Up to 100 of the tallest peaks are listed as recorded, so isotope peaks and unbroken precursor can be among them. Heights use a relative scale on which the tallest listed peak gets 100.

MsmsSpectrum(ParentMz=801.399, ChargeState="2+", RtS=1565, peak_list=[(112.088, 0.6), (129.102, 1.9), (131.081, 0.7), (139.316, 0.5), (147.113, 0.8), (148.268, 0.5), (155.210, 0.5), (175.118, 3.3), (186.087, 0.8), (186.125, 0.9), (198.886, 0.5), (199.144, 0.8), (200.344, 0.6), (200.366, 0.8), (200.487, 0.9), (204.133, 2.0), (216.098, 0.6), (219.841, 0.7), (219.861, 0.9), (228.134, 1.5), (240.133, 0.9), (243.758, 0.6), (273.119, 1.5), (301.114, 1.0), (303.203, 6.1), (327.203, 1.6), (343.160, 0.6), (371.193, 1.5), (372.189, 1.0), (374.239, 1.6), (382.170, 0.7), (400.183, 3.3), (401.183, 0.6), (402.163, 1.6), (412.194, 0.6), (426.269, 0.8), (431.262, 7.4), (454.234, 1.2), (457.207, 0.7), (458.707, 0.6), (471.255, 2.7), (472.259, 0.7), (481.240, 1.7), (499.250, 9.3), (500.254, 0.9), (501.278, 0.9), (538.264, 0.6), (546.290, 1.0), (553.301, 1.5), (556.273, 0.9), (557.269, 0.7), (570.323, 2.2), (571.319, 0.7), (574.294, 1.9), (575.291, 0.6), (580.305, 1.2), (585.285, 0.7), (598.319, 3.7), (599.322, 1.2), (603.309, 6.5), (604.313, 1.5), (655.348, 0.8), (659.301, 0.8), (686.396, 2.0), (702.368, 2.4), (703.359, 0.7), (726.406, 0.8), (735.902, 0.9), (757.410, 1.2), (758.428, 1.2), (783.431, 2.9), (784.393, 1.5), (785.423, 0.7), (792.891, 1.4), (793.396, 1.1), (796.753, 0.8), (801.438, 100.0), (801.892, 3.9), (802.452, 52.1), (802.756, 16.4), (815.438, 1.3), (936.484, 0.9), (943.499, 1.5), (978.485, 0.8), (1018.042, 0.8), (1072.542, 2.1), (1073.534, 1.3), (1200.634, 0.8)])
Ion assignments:
m/z 112.09: R-NH3 immonium
m/z 131.08: a1
m/z 175.12: y1
m/z 273.12: b2
m/z 402.16: b3
m/z 557.27: y5-NH3
m/z 574.29: y5
m/z 659.30: b5
m/z 792.89: parent-NH3 2+
m/z 793.40: parent-NH3 2+ M+1
m/z 815.44: y7
m/z 943.50: y8
m/z 1072.54: y9
m/z 1200.63: y10
Rank 1: [Carbamidomethyl]-TNEKEQLQGLNDR
Confidence: 0.55
Also possible: TNE[Carbamidomethyl]KEQLQGLNDR (confidence 0.10)
The fragments leave the site open.
Precursor neutral mass: 1600.783 Da

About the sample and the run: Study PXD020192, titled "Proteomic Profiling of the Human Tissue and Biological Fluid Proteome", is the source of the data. Taxonomy: Homo sapiens. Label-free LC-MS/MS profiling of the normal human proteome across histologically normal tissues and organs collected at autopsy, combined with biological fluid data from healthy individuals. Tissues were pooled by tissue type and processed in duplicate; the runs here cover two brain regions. Experimental condition: material: frontal cortex; clinical group: normal. Proteolytic enzyme: trypsin. How were the spectra acquired? On Q Exactive HF, using HCD.